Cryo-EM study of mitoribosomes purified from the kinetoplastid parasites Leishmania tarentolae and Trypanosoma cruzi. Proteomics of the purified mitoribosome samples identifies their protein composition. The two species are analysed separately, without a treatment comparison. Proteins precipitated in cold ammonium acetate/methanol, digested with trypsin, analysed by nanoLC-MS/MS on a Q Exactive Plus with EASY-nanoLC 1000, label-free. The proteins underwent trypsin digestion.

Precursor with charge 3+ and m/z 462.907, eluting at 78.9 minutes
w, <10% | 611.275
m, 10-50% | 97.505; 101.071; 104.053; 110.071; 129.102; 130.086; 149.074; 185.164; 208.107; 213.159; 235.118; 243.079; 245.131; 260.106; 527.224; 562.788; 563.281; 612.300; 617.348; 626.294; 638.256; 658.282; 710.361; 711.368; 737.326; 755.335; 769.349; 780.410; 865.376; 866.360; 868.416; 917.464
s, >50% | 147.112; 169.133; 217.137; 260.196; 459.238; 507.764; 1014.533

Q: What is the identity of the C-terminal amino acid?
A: Lysine, i.e. K.

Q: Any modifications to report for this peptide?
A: Modifications to report: none.

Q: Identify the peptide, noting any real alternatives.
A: LMQPHYEVEIK
Certainty: high, 99%
Alternatives: none

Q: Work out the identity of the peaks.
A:
- 101.071: immonium Q
- 104.053: immonium M
- 110.071: immonium H
- 129.102: y1-H2O
- 130.086: y1-NH3
- 147.112: y1
- 217.137: a2
- 235.118: int. PH
- 245.131: b2
- 260.106: int. MQ
- 260.196: y2
- 459.238: y7²⁺
- 507.764: y8²⁺
- 527.224: int. PHYE
- 562.788: y9-H2O²⁺
- 563.281: y9-NH3²⁺
- 617.348: y5
- 626.294: int. PHYEV
- 755.335: int. PHYEVE
- 780.410: y6
- 917.464: y7

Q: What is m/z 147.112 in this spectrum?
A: The ion y1 accounts for m/z 147.112: the last residue (K), charge 1+.

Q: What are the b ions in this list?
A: b2.